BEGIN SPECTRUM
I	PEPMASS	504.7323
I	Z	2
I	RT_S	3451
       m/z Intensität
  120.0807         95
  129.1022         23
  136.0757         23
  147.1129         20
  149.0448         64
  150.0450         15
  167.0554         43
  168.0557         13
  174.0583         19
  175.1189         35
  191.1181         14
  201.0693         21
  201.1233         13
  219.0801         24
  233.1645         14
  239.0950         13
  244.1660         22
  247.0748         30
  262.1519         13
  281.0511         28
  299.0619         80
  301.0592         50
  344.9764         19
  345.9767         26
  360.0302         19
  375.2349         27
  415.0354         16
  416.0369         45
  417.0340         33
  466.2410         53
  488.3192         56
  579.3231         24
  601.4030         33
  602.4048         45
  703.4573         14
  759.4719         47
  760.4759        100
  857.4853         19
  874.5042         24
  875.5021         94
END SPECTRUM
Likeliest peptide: [Gln->pyro-Glu]-QASC[Carbamidomethyl]LGFSR, probability 0.99
Bond coverage: 4 of 8
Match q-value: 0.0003
Observed mass: 1007.450 Da
Residues whose order the peaks leave open: Q1-C4, G6-F7
Peak identities: y1 = 175.1189 | y2 = 262.1519 | y4 = 466.2410 | y5 = 579.3231 | imm F = 120.0807
Probable second peptide in the scan: MDGTILSIR/2 at m/z 503.27, with b2 = 247.0748 | y3 = 375.2349 | y4 = 488.3192 | y5 = 601.4030 | y7 = 759.4719 | y8 = 874.5042

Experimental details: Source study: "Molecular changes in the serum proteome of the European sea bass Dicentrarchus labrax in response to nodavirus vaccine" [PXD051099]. Species: Dicentrarchus labrax. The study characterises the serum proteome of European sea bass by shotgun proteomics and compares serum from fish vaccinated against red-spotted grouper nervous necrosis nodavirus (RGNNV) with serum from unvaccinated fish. Recorded for this sample: material: blood serum. The sample was digested using trypsin. The instrument in this experiment was Orbitrap Exploris 480.